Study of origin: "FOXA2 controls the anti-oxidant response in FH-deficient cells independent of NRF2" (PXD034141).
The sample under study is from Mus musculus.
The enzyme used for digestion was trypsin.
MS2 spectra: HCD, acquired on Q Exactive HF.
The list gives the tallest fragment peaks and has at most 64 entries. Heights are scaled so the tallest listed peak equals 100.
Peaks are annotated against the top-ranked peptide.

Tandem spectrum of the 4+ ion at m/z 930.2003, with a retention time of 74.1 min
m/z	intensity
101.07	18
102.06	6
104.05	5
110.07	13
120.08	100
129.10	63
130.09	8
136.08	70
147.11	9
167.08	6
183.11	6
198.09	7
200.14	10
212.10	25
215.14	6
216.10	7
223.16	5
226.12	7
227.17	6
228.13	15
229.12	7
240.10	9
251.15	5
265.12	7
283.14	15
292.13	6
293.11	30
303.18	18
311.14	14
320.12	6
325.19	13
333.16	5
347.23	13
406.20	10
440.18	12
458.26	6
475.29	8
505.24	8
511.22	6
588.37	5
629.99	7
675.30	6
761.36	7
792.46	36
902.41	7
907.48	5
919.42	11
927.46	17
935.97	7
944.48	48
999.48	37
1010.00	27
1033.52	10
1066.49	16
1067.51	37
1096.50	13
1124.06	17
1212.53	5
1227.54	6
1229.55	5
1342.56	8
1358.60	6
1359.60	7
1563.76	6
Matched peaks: 147.11 -> y1, 347.23 -> y3, 475.29 -> y4, 588.37 -> y5, 792.46 -> y7, 907.48 -> y8, 1563.76 -> y13, 944.48 -> y16²⁺, 629.99 -> y16³⁺, 1010.00 -> y17²⁺, 1067.51 -> y18²⁺, 1124.06 -> y19²⁺, 505.24 -> b4, 761.36 -> b6, 919.42 -> b8, 1066.49 -> b9, 1229.55 -> b10, 1358.60 -> b11, 129.10 -> y1-H2O, 130.09 -> y1-NH3, 458.26 -> y4-NH3, 935.97 -> y16-NH3²⁺, 902.41 -> b8-NH3, 1212.53 -> b10-NH3, 198.09 -> internal QS-H2O, 200.14 -> internal NL-CO, 212.10 -> internal PN, 216.10 -> internal QS, 227.17 -> internal IL, 228.13 -> internal NL, 229.12 -> internal LN[Deamidated], 265.12 -> internal YE-CO, 283.14 -> internal FY-CO, 293.11 -> internal YE, 311.14 -> internal FY, 320.12 -> internal N[Deamidated]GF, 325.19 -> internal PNL, 406.20 -> internal YEI, 440.18 -> internal FYE, 511.22 -> internal AFYE, 101.07 -> Imm-Q, 102.06 -> Imm-E, 104.05 -> Imm-M, 120.08 -> Imm-F, 136.08 -> Imm-Y, 1359.60 -> b11 M+1
Sequences that fit:
  FNKDQQSAFYEILN[Deamidated]MPNLNEEQRN[Deamidated]GFIQSLK (95%)
Theoretical neutral mass: 3716.7781 Da
Error: -1.6 ppm
Explained intensity: 81%
Backbone bonds with an ion: 17 of 30
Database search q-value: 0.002
Protein: Immunoglobulin G-binding protein A (spa, P38507)
Organism: Staphylococcus aureus
Measured neutral mass: 3716.772 Da
Stretches of unproven order: F1-D4, S7-A8, P16-L18, N19-R23, G25-F26, S29-L30